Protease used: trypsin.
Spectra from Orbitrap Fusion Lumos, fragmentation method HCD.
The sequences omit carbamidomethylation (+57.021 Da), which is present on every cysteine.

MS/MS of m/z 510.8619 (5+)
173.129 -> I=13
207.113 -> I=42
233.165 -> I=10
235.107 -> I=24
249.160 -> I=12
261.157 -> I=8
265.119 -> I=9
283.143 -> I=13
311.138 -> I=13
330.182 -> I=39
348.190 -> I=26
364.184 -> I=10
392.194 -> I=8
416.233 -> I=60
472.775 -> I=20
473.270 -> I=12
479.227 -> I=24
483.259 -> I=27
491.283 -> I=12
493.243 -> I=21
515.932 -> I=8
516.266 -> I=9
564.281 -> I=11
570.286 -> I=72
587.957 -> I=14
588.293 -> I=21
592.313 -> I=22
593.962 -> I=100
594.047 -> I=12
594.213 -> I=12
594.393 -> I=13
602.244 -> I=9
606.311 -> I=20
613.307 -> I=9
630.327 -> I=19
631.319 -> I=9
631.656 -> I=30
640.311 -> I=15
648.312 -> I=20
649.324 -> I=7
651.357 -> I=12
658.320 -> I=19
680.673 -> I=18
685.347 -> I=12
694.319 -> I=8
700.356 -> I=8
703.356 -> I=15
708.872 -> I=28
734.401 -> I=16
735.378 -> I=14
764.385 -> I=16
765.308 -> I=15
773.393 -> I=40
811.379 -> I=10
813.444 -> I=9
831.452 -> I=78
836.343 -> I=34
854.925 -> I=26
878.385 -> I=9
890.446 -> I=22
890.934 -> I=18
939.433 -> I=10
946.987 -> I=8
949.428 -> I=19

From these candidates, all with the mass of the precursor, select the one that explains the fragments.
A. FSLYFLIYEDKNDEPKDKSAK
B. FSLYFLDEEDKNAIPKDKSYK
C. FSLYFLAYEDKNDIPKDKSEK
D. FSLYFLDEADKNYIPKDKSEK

FSLYFLAYEDKNDIPKDKSEK, candidate C.

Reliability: high, 99%
Ion assignments: y4 at 491.283, y5 at 606.311, y6 at 734.401, y7 at 831.452, y7(2+) at 416.233, y8(2+) at 472.775, y11(2+) at 651.357, y12(2+) at 708.872, y13(2+) at 773.393, y13(3+) at 515.932, y14(2+) at 854.925, y14(3+) at 570.286, y15(2+) at 890.446, y15(3+) at 593.962, y16(2+) at 946.987, y16(3+) at 631.656, y17(3+) at 680.673, b2 at 235.107, b3 at 348.190, b5 at 658.320, y4-H2O at 473.270, y5-H2O at 588.293, y7-H2O at 813.444, y12-NH3(2+) at 700.356, y13-H2O(2+) at 764.385, b3-H2O at 330.182, b4-H2O at 493.243, b5-H2O at 640.311, a2 at 207.113, a5 at 630.327, internal FL-CO at 233.165, internal FL at 261.157, internal YF-CO at 283.143, internal YF at 311.138, y13(3+) M+1 at 516.266